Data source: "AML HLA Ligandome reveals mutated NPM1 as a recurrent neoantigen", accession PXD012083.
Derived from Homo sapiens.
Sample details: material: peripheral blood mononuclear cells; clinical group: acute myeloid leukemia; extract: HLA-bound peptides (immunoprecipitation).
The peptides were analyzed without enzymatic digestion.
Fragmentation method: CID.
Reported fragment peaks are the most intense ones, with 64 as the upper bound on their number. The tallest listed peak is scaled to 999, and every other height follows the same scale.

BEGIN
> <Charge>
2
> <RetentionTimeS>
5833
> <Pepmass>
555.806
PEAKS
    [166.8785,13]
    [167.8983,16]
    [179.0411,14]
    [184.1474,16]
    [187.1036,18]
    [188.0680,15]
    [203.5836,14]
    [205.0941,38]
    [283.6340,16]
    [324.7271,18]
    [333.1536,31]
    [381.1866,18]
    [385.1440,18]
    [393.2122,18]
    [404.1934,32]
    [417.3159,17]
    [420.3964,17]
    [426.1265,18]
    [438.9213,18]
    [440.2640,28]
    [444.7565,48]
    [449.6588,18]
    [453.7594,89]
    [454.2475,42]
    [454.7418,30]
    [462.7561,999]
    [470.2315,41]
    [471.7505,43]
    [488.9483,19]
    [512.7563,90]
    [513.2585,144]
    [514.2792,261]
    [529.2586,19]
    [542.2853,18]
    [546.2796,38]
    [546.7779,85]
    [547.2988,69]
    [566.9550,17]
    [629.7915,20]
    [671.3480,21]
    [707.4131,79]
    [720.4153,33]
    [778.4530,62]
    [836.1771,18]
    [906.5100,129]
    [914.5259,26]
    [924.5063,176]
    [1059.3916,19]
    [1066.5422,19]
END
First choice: SVPRGPIAQW
Est. probability: 99%
Modified residues: none | Monoisotopic mass: 1109.5982 Da | Share of listed intensity explained: 60% | Cleavages seen: 5 of 9 | Neutral mass: 1109.597 Da | Order taken from the database: S1-V2, P3-R4, G5-I7
Ion assignments:
m/z 205.0941: y1 +W
m/z 333.1536: y2 +Q
m/z 404.1934: y3 +A
m/z 671.3480: y6 +GPI
m/z 924.5063: y8 +PR
m/z 462.7561: y8++
m/z 440.2640: b4
m/z 707.4131: b7 +GPI
m/z 778.4530: b8 +A
m/z 906.5100: b9 +Q
m/z 453.7594: b9++
m/z 454.2475: y8-NH3++
m/z 444.7565: b9-H2O++
m/z 547.2988: precursor-NH3++